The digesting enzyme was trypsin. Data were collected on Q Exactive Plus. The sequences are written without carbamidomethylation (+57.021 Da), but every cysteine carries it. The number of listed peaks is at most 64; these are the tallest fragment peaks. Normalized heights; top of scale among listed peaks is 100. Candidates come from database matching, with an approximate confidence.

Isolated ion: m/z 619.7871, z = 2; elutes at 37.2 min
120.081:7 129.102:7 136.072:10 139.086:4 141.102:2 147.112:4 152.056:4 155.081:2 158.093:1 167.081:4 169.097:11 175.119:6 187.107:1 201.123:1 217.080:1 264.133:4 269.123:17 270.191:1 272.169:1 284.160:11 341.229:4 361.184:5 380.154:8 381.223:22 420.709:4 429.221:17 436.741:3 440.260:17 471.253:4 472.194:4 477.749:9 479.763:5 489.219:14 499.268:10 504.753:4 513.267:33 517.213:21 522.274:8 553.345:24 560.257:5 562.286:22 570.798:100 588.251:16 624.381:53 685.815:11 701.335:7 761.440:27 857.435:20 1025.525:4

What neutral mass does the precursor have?
The expression (m/z − 1.00728) × 2 evaluates to 1237.560 Da.

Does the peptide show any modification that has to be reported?
Yes, the following: cyclisation to pyroglutamate on the N-terminus and phosphorylation on S3.

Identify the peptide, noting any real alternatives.
[Gln->pyro-Glu]-QAS[Phospho]QHALRPAP 0.99

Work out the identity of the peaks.
187.107: y2+ | 284.160: y3+ | 440.260: y4+ | 553.345: y5+ | 624.381: y6+ | 761.440: y7+ | 381.223: y7++ | 169.097: y2-H2O+ | 436.741: y8-NH3++ | 479.763: y9-H3PO4++ | 380.154: b4-H3PO4+ | 517.213: b5-H3PO4+ | 588.251: b6-H3PO4+ | 701.335: b7-H3PO4+ | 857.435: b8-H3PO4+ | 429.221: b8-H3PO4++ | 477.749: b9-H3PO4++ | 1025.525: b10-H3PO4+ | 513.267: b10-H3PO4++ | 155.081: a2+ | 570.798: parent-H3PO4++ | 270.191: int(LR) | 341.229: int(ALR)

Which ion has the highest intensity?
The peak at m/z 570.798 is parent-H3PO4++: the whole peptide after loss of phosphoric acid.